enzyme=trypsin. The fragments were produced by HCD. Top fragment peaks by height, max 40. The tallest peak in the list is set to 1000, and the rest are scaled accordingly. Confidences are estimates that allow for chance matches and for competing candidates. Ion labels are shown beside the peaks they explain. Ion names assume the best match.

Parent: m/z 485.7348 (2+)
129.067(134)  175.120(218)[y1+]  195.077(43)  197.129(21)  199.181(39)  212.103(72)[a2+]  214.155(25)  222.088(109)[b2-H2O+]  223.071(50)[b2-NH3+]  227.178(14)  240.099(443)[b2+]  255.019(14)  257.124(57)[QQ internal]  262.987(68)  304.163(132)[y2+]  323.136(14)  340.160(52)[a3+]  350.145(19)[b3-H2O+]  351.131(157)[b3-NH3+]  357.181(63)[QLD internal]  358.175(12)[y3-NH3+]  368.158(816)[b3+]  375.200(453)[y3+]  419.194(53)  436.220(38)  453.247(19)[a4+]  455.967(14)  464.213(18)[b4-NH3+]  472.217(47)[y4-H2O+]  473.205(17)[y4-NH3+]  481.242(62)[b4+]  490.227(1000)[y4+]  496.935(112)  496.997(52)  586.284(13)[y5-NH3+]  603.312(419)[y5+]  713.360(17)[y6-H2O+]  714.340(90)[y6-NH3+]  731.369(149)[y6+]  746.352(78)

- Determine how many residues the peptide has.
  Its length is 8 residues.

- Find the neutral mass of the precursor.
  First m/z − 1.00728, then × 2: 969.455 Da.

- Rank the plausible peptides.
  (pyro)-QQQLDAER 99%

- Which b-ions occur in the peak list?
  b2, b3 and b4.

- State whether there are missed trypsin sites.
  Zero.